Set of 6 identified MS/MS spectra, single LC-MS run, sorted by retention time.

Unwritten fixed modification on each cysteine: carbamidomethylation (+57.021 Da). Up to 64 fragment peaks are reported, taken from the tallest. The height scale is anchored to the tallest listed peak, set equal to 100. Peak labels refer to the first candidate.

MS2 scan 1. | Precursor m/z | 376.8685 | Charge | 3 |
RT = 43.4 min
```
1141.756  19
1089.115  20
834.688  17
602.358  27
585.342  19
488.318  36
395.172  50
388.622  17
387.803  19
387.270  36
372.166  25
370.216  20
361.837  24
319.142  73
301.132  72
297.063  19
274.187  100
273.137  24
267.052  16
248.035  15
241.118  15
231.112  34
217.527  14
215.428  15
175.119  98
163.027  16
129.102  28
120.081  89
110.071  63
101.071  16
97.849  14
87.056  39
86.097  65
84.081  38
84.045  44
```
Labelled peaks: 175.119 [y1 +R], 274.187 [y2 +V], 387.270 [y3 +L], 488.318 [y4 +T], 602.358 [y5 +N], 370.216 [y6++ +H], 372.166 [b3-H2O], 101.071 [a1], 84.045 [Imm-Q-NH3], 86.097 [Imm-L/I], 87.056 [Imm-N], 110.071 [Imm-H], 120.081 [Imm-F]
Sequence: QFNHNTLVR (0.99)
Calculated monoisotopic mass: 1127.5836 Da

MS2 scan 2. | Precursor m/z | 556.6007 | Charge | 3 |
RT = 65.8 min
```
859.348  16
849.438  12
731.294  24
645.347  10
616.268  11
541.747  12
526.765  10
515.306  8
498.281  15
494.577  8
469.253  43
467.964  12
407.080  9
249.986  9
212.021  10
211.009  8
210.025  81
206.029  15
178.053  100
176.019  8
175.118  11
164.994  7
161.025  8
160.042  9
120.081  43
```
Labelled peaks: 175.118 [y1 +R], 515.306 [y4 +SRP], 469.253 [y8++], 526.765 [y9++ +D], 494.577 [y13+++], 616.268 [b6], 731.294 [b7 +D], 859.348 [b9 +AG], 498.281 [y4-NH3], 645.347 [y5-NH3], 849.438 [y7-NH3], 120.081 [Imm-F]
Sequence: ADRASDDAGFFSRPR (0.90)
Calculated monoisotopic mass: 1666.7812 Da

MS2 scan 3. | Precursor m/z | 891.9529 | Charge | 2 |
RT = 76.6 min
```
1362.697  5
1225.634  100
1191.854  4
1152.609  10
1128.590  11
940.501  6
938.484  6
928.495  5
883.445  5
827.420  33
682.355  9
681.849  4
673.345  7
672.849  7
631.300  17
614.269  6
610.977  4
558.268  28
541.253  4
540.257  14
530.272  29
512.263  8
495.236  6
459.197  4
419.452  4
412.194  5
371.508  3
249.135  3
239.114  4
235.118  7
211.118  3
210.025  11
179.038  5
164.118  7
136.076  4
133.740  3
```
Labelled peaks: 631.300 [y5], 827.420 [y7 +PV], 940.501 [y8 +L], 1128.590 [y10 +ST], 1225.634 [y11 +P], 1362.697 [y12 +H], 681.849 [y12++], 558.268 [b5], 1152.609 [b11], 614.269 [y5-NH3], 672.849 [y12-H2O++], 673.345 [y12-NH3++], 540.257 [b5-H2O], 938.484 [b9-H2O], 530.272 [a5], 883.445 [precursor-NH3++], 211.118 [internal-TH-CO], 235.118 [internal-HP], 239.114 [internal-TH], 459.197 [internal-GYTH], 136.076 [Imm-Y]
Sequence: VGYTHPSTLPVPCAQR (0.90)
Calculated monoisotopic mass: 1781.8883 Da

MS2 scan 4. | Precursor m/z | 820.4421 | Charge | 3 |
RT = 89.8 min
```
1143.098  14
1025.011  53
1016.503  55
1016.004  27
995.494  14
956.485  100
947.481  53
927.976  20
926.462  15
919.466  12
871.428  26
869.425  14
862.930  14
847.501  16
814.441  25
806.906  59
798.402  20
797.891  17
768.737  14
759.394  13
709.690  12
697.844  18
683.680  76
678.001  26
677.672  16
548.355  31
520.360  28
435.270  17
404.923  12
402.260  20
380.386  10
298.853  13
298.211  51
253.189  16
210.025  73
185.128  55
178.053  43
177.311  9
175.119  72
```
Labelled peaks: 175.119 [y1 +R], 402.260 [y3 +AR], 806.906 [y14++], 871.428 [y15++ +E], 927.976 [y16++ +L], 956.485 [y17++ +G], 1025.011 [y18++ +H], 185.128 [b2 +IA], 298.211 [b3 +L], 548.355 [b5 +LH], 847.501 [b8 +GLE], 1143.098 [b21++], 798.402 [y14-NH3++], 919.466 [y16-NH3++], 947.481 [y17-H2O++], 1016.004 [y18-H2O++], 1016.503 [y18-NH3++], 520.360 [a5], 814.441 [precursor-H2O+++], 435.270 [internal-ALLH]
Sequence: IALLHGLEPVANETAQERDARR (0.90)
Calculated monoisotopic mass: 2458.3041 Da

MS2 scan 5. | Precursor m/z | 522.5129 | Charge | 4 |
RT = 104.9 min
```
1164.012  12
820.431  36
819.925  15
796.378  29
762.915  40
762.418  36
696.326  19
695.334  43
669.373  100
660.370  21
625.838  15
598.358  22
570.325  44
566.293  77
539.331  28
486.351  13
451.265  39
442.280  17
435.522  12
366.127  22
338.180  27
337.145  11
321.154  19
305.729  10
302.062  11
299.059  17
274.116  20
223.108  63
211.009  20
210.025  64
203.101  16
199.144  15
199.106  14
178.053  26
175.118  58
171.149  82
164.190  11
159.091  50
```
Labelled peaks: 175.118 [y1 +R], 338.180 [y2 +Y], 451.265 [y3 +I], 566.293 [y4 +D], 695.334 [y5 +E], 796.378 [y6 +T], 598.358 [b6], 321.154 [y2-NH3], 199.106 [b4-NH3++], 366.127 [internal-YDS]
Sequence: KGIDALKEYDSATEDIYR (0.90)
Calculated monoisotopic mass: 2086.0219 Da

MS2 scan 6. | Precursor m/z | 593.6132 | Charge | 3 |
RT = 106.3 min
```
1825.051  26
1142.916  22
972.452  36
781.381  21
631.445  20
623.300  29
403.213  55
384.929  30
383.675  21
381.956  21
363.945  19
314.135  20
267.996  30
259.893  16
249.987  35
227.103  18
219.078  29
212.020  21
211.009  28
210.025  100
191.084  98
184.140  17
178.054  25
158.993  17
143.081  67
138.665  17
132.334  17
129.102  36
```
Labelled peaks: 403.213 [y3 +PMR], 623.300 [y5 +GY], 972.452 [y8 +TFT], 219.078 [b2 +SM], 191.084 [a2], 314.135 [internal-SPE]
Sequence: SMSPEFKTFTGYPMR (0.90)
Calculated monoisotopic mass: 1777.8168 Da

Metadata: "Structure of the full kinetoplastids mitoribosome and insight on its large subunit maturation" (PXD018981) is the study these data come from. The study covers Leishmania tarentolae and Trypanosoma cruzi cruzi. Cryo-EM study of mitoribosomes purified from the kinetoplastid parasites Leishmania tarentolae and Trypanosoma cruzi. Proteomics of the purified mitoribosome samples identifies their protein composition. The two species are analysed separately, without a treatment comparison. The digesting enzyme was trypsin. The measurements were made on Q Exactive.